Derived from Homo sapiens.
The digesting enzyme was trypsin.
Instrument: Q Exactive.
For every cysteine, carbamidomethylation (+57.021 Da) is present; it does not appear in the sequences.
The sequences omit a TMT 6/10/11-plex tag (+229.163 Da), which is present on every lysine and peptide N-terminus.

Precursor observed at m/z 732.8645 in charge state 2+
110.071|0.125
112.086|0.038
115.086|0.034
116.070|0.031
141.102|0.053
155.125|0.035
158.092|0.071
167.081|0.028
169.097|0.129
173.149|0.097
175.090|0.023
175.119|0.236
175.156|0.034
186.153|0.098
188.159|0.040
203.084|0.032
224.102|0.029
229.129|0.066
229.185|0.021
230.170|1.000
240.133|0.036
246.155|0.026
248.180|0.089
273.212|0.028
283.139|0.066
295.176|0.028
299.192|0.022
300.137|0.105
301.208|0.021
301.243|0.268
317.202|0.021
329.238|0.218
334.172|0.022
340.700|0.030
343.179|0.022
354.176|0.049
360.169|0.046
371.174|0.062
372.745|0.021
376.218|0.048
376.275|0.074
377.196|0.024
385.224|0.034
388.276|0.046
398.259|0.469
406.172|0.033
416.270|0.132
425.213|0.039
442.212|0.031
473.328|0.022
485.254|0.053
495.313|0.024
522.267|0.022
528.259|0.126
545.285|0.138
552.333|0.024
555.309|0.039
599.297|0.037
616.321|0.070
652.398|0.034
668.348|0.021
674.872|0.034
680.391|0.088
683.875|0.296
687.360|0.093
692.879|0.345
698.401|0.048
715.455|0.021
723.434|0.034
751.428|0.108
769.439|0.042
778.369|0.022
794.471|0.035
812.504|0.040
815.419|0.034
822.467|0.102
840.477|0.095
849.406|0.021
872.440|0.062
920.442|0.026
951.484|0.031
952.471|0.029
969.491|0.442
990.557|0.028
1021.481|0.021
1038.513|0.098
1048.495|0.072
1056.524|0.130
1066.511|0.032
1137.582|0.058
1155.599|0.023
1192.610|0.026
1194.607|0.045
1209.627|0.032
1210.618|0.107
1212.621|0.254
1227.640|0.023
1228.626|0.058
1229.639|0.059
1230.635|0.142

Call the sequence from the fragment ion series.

The uncharged mass of the precursor at m/z 732.8645 (2+) is 1463.714 Da.

Starting from water plus a proton (19.018), the y series reads from the C-terminus:
y1 175.119: +156.101 = R
y2 246.155: +71.036 = A
y3 377.196: +131.041 = M
y5 545.285: +168.089 = tentatively A + P, order unknown
y6 616.321: +71.036 = A
y7 687.360: +71.039 = A
y8 815.419: +128.059 = Q
y9 872.440: +57.021 = G
y10 969.491: +97.051 = P
Going from the last y ion to the whole peptide (MH+): 495.23 = a gap, left open

With a proton (1.007) as the starting point, the b ladder from the N-terminus reads:
b1 329.238: +328.231 = V with the terminal +229.16
b(n) 778.369: +449.131 = a gap, left open
b(n) 849.406: +71.037 = A
b(n) 920.442: +71.036 = A

b 329.238 plus y 969.491 differs from the neutral mass plus two protons by 167.00 = S(+79.97)

That gives VS[+79.9663]PGQAA(168.089 Da)MAR; these steps do not settle the rest.

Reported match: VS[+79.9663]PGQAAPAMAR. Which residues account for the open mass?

The gap of 168.089 is PA, calculated 168.090.
Total: 1463.716 Da calculated, 1463.714 Da from the precursor.

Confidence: 99%
Peak assignments:
  230.170 cleaved tag
  398.259 b2-H3PO4
  969.491 y10
  683.875 parent-H3PO4^2
  301.243 a1
  175.119 y1
  329.238 b1
  545.285 y5
  169.097 int(AP)
  528.259 y5-NH3
  751.428 b6-H3PO4
  300.137 int(PAM)
  822.467 b7-H3PO4
  1038.513 y11-H3PO4
  687.360 y7
  680.391 b5-H3PO4
  158.092 y1-NH3
  616.321 y6
  229.129 y2-NH3
  283.139 int(PGQ)
  371.174 int(APAM)
  872.440 y9
  485.254 y10^2
  141.102 int(AP-CO)
  354.176 int(PGQA)
  360.169 y3-NH3
  425.213 int(PGQAA)
  112.086 immonium R-NH3
  599.297 y6-NH3
  240.133 int(AAP)
  815.419 y8
  203.084 int(AM)
  952.471 y10-NH3
  990.557 b9-H3PO4
  920.442 b7
  246.155 y2
  552.333 b4-H3PO4
  495.313 b3-H3PO4
  377.196 y3
  175.090 int(AM-CO)
  778.369 b5
  522.267 int(PGQAAP)
  849.406 b6